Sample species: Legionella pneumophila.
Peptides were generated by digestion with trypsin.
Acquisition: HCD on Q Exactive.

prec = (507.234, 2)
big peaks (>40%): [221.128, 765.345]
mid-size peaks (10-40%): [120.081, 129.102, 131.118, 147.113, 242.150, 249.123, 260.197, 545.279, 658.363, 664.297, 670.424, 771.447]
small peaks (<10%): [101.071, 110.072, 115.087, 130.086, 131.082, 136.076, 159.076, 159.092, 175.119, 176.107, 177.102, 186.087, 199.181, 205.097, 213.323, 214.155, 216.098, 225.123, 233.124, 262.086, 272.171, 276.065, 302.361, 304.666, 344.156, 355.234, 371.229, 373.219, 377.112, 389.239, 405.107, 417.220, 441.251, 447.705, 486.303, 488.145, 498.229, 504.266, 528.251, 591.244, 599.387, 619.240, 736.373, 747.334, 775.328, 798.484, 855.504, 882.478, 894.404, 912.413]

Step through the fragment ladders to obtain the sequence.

Neutral precursor mass: 1012.453 Da, from m/z 507.234 at charge 2+.

y series, C-terminal end first, starting from the mass of water plus a proton (19.018):
y1 147.113: +128.095 = K
y2 260.197: +113.084 = L/I
y3 389.239: +129.042 = E
y4 504.266: +115.027 = D
y5 664.297: +160.031 = C(+57.02)
y6 765.345: +101.048 = T
y7 912.413: +147.068 = F
MH+ - last y ion: 101.05 = T

The peptide that matches is TFTC(+57.02)DELK, with a calculated mass of 1012.454 Da. Telling L from I takes more than these masses.

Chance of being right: 0.99
Fragment annotation:
ion	m/z
Imm-F	120.08
y(1)-H2O	129.10
y(1)-NH3	130.09
y(1)	147.11
a(2)	221.13
b(2)	249.12
y(2)	260.20
internal TC(+57.02)	262.09
internal C(+57.02)D	276.07
y(3)-H2O	371.23
internal TC(+57.02)D	377.11
y(3)	389.24
internal C(+57.02)DE	405.11
y(7)-H2O++	447.71
prec-H2O++	498.23
y(4)	504.27
y(5)	664.30
y(6)-H2O	747.33
y(6)	765.35
y(7)-H2O	894.40
y(7)	912.41